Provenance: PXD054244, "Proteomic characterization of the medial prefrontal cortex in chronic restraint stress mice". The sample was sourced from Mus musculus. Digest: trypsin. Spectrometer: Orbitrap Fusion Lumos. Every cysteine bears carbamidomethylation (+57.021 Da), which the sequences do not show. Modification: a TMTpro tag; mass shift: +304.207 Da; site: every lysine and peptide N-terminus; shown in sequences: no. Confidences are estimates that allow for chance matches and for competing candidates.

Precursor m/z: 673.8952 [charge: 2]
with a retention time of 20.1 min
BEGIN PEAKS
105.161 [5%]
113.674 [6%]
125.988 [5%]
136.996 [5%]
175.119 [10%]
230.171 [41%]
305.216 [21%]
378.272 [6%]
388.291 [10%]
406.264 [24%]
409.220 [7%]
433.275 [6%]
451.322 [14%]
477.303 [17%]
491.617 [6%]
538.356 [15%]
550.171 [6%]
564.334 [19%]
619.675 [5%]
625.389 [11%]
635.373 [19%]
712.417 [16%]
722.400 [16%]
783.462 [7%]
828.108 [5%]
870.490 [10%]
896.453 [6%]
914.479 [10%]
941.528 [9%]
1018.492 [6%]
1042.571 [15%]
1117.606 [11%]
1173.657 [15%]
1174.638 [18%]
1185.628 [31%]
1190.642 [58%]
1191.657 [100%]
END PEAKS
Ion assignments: 451.322 = y1; 538.356 = y2; 625.389 = y3; 712.417 = y4; 783.462 = y5; 870.490 = y6; 941.528 = y7; 406.264 = b1; 477.303 = b2; 564.334 = b3; 635.373 = b4; 722.400 = b5; 378.272 = a1; 305.216 = cleaved tag
Match: TASASSSK (99%)
Modifications: only the fixed ones; Elemental formula: C44[13C]14H101N11[15N]4O20; Error: +4.5 ppm; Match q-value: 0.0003